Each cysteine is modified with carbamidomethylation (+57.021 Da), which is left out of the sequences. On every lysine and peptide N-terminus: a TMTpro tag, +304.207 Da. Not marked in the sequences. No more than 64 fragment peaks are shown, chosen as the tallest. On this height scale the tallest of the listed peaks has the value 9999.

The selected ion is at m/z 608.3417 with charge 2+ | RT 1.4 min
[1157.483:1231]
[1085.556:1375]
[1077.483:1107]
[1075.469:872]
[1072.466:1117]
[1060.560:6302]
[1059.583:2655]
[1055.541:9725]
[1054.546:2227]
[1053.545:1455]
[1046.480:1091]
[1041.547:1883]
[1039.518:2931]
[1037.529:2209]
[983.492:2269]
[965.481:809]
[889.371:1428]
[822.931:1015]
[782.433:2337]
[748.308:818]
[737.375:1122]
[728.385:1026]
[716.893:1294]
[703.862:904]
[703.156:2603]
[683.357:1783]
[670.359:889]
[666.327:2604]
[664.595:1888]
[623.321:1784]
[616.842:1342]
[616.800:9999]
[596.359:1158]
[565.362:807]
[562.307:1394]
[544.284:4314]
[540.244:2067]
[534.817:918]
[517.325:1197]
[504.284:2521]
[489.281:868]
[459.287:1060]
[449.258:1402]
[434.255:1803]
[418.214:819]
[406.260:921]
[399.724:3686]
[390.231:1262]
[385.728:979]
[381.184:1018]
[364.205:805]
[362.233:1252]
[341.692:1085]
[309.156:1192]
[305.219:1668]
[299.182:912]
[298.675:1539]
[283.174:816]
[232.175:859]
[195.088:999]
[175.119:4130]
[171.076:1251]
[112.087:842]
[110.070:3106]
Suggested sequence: EVHGAVGSR
Match confidence: high, 98%
Error: -0.3 ppm; Cleavages seen: 6 of 8; From protein: Myelin protein P0 (MPZ, P25189); Protein positions: 37-45; Species: Homo sapiens; Neutral mass: 1214.669 Da; Residues whose order the peaks leave open: H3-G4, G7-S8
Fragment assignments: y1 +R 175.119, y5 489.281, y7 +HG 683.357, b1 +E 434.255, b4++ +VHG 364.205, b5++ +A 399.724, b6++ +V 449.258, y7-NH3 666.327, a1 406.260, Imm-H 110.070, Imm-R-NH3 112.087

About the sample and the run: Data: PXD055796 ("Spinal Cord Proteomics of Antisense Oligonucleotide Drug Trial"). Species of origin: Homo sapiens. Experimental condition: run type: fraction series; material: spinal cord tissue; extract: high-pH reversed-phase peptide fraction; fraction: 60. Proteolytic enzyme: trypsin. The instrument in this experiment was Orbitrap Astral; ions were fragmented by HCD.